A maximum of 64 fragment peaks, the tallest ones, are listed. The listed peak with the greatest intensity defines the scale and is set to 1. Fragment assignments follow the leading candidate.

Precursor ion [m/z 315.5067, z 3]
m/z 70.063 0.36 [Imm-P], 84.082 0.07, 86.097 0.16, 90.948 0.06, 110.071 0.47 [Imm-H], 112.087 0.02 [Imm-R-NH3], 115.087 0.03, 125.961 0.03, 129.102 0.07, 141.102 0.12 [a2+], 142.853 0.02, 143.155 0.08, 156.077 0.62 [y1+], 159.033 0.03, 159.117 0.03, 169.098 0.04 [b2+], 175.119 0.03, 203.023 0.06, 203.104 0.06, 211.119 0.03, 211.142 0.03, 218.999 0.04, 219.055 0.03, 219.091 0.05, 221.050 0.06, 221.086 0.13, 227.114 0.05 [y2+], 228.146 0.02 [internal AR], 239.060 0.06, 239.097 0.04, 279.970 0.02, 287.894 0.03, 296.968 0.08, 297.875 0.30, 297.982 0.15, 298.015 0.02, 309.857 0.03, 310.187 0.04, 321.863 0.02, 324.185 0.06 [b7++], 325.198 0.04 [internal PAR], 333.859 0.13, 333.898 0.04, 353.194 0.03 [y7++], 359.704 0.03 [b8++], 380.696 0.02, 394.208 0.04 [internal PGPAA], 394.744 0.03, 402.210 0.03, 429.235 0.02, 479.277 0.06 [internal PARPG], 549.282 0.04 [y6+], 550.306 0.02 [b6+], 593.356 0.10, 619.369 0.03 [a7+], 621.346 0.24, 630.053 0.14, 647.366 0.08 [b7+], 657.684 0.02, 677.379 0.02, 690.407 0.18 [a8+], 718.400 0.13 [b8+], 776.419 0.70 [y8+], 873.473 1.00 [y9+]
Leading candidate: APARPGPAAH
Match confidence: almost certain, 99%
Modified residues: none | Theoretical neutral mass: 943.4988 Da | Precursor error: -0.6 ppm | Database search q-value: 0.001 | Protein match: Eukaryotic translation initiation factor 4 gamma 1 (EIF4G1, Q04637) | Position in protein: 70-79 | Measured neutral mass: 943.498 Da | Order not shown by the fragments: P5-G6

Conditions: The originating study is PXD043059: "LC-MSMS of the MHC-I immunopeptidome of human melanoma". Sample source (organism): Homo sapiens. Experimental condition: extract: MHC class I immunoprecipitated peptides. The peptides under study were measured in the absence of a protease digestion step. Data were collected on orbitrap.